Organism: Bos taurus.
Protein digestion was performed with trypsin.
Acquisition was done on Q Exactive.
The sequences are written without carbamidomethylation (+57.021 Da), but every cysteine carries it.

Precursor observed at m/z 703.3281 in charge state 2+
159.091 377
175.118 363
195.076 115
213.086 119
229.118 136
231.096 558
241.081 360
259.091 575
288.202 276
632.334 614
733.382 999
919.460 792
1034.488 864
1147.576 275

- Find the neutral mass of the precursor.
  Result 1404.642 Da; calc: (m/z − 1.00728) × 2.

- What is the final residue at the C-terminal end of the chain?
  R (arginine).

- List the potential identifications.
  EEIDWTTNELR
Match probability: 95%

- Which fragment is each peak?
  175.12 y1 | 288.20 y2 | 632.33 y5 | 733.38 y6 | 919.46 y7 | 1034.49 y8 | 1147.58 y9 | 259.09 b2 | 241.08 b2-H2O | 231.10 a2 | 229.12 ID internal | 159.09 imm W

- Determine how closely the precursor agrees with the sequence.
  Theoretical m/z 703.3333; mass error -7.4 ppm.

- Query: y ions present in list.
  y1, y2, y5, y6, y7, y8 and y9.

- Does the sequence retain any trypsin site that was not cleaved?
  None present.